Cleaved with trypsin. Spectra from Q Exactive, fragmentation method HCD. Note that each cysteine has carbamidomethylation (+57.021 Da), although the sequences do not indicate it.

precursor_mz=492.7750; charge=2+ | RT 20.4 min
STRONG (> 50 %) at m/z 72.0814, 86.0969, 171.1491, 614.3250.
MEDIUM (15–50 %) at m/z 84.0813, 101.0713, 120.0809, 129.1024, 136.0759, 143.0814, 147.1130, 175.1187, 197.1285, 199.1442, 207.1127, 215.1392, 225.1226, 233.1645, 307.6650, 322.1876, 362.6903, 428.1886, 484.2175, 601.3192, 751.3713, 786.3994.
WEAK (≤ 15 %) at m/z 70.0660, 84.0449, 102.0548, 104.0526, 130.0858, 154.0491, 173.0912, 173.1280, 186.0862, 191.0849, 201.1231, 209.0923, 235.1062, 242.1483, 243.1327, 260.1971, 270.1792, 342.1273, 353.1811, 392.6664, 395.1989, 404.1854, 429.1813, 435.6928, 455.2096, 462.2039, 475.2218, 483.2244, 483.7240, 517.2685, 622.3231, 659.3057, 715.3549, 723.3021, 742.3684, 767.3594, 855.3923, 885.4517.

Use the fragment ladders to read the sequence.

The precursor at m/z 492.7750, charge 2+, has a neutral mass of 983.535 Da.

y ions in order from the C-terminus, measured from water plus a proton (19.018):
y1 147.1130: +128.0952 = K
y2 260.1971: +113.0841 = L/I
y? 601.3192: +341.1221 = an open gap
y? 786.3994: +185.0802 = a gap that may be A + N, or G + Q (this step gives no order)
What is left from the last y ion to MH+: 198.14 = maybe V + V

Take a proton (1.007) as the start and read the b series from the N-terminus:
b2 199.1442: +198.1369 = maybe V + V
b3 270.1792: +71.0350 = A

b 270.1792 plus y 601.3192 differs from the neutral mass plus two protons by 114.05 = N

The steps fix {198.1369}AN{341.1221}LK, where a mass stands for residues that they leave open. Mass does not tell L from I, so L stands for either.

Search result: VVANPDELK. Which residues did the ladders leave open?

The gap of 198.1369 is VV, calculated 198.137.
The gap of 341.1221 is PDE, calculated 341.122.
Calculated mass 983.529 Da; observed 983.535 Da.

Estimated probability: 90%
Fragment matches:
70.0660 Imm-P
72.0814 Imm-V
84.0449 Imm-E-H2O
84.0813 Imm-K-NH3
86.0969 Imm-L/I
102.0548 Imm-E
129.1024 y1-H2O
130.0858 y1-NH3
147.1130 y1
171.1491 a2
199.1442 b2
260.1971 y2
270.1792 b3
342.1273 PDE internal
601.3192 y5
786.3994 y7